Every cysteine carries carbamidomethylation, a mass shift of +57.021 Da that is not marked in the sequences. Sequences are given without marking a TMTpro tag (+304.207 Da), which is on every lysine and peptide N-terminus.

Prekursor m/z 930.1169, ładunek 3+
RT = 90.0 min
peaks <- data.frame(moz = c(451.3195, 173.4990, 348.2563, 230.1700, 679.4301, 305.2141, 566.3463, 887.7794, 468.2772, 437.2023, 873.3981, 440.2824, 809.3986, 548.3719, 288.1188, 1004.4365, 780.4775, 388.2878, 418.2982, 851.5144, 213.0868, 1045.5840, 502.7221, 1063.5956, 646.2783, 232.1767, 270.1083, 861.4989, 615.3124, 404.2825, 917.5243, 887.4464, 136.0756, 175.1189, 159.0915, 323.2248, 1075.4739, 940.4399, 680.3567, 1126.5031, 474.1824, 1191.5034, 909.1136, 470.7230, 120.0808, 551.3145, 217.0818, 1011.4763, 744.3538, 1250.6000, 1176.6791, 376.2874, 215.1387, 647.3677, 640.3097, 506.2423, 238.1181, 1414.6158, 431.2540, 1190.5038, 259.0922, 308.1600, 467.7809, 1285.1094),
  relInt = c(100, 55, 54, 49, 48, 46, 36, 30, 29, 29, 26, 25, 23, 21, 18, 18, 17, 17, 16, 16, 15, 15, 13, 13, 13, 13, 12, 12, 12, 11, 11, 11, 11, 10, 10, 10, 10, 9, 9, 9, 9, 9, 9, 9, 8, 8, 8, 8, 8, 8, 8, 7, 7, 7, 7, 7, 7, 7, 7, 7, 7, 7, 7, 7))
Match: YM[Oxidation]EEMADTADAIEM[Oxidation]ATLDK
Chance of being right: 0.90
Could also be: nothing close
Calculated monoisotopic mass: 2787.3150 Da
Bond coverage: 12 of 18
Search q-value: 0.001
Neutral mass: 2787.329 Da
Order not shown by the fragments: T8-M14
Explained peaks:
451.3195,y1
679.4301,y3
305.2141,intact tag
566.3463,y2
468.2772,b1
873.3981,b4
440.2824,a1
809.3986,b4-CH4SO
288.1188,internal-ADT
1004.4365,b5
780.4775,y4
851.5144,y5
1063.5956,y7-CH4SO
270.1083,internal-ADT-H2O
615.3124,b2
136.0756,imm(Y)
1075.4739,b6
940.4399,b5-CH4SO
680.3567,b3-CH4SO
1126.5031,b7-CH4SO
1191.5034,b7 iso1
551.3145,b2-CH4SO
1011.4763,b6-CH4SO
744.3538,b3
1176.6791,y8-CH4SO
1190.5038,b7

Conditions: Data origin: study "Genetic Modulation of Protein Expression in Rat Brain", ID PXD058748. Taxonomy: Rattus norvegicus. Sample details: material: whole brain. For digestion, trypsin was used. Data were collected with HCD fragmentation on Orbitrap Fusion.